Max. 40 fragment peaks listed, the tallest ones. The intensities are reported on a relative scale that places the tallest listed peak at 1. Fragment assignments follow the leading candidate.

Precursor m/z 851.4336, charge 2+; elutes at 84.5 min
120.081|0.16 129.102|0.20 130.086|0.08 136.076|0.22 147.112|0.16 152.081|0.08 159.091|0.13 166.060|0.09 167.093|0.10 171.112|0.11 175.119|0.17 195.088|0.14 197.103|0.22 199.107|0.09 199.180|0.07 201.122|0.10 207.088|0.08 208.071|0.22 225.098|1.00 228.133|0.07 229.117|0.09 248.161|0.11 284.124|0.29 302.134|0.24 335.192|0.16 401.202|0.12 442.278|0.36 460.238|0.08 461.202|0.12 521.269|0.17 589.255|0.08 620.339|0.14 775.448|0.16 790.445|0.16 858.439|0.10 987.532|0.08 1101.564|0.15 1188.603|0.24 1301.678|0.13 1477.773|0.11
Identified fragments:
immonium F 120.081
y1-H2O 129.102
y1-NH3 130.086
y1 147.112
immonium W 159.091
GI internal 171.112
a2 197.103
PT internal 199.107
b2-H2O 207.088
b2 225.098
QV internal 228.133
y2 248.161
y3 335.192
PTFD internal 461.202
y4 521.269
y5 620.339
y7 790.445
y13 1477.773
Shortlist: {"SHPTFDQVGIVWSTK": 0.99}
PTMs: none
Molecular formula: C78H116N20O23
Theoretical neutral mass: 1700.8522 Da
Precursor mass error: +0.3 ppm
Matched intensity: 50%
Cleavages seen: 7 of 14
Precursor neutral mass: 1700.853 Da
Order not fixed by the main ion series: S1-H2, P3-V8, G9-I10

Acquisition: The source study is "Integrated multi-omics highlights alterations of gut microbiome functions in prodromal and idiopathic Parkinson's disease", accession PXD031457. Sample conditions: organism: human gut metagenome; material: feces. Peptides were produced with trypsin as the protease. Recorded on Q Exactive HF.